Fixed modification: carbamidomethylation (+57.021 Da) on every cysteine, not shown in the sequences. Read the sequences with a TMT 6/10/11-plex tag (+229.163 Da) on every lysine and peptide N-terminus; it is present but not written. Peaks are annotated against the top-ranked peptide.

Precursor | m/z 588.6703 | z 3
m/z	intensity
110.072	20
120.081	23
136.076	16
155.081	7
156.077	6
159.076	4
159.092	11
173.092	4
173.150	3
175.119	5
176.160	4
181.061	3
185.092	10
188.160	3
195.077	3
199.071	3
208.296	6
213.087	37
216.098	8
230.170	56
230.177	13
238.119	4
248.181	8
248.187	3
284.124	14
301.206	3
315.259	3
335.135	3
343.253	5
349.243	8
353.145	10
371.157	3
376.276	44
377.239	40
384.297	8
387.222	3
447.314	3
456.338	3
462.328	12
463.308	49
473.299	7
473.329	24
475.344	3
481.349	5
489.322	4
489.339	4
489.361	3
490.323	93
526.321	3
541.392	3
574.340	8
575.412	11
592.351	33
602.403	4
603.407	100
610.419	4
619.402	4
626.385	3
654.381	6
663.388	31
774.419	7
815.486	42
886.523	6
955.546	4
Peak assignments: {"y(1) +K": 376.276, "y(2) +S": 463.308, "y(3) +E": 592.351, "y(4) +A": 663.388, "b(1) +F": 377.239, "b(2) +L": 490.323, "b(3) +I": 603.407, "b(5) +PN[Deamidated]": 815.486, "b(6) +A": 886.523, "y(3)-H2O": 574.340, "y(5)-NH3": 774.419, "y(5)-H2O(2+)": 387.222, "b(7)-H2O": 955.546, "a(1)": 349.243, "a(2)": 462.328, "a(3)": 575.412, "AS internal": 159.076, "PN[Deamidated]-CO internal": 185.092, "PN[Deamidated] internal": 213.087, "SQ internal": 216.098, "PN[Deamidated]A internal": 284.124, "PN[Deamidated]AS internal": 371.157, "immonium F": 120.081, "whole tag": 230.170}
Proposed sequence: FLIPN[Deamidated]ASQAESK
Conf.: very high
Modified residues: deamidation on N5; Calculated mass: 1762.9871 Da; Precursor error: +1.1 ppm; Bonds covered: 9 of 11; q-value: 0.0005; Protein: 14-3-3 protein zeta/delta (YWHAZ, P63104); Protein positions: 104-115; Species: Homo sapiens; Residues whose order the peaks leave open: P4-N5, S7-Q8

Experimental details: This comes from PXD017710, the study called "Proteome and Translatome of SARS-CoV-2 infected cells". Sample species: Homo sapiens. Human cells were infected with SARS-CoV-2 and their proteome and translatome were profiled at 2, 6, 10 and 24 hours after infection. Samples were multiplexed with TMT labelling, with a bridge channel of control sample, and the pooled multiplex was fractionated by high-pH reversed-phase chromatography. Recorded for this sample: run type: fraction series; material: cells; fraction: 5. Protease for the digest: trypsin. Mass spectrometer Q Exactive HF, fragmentation HCD.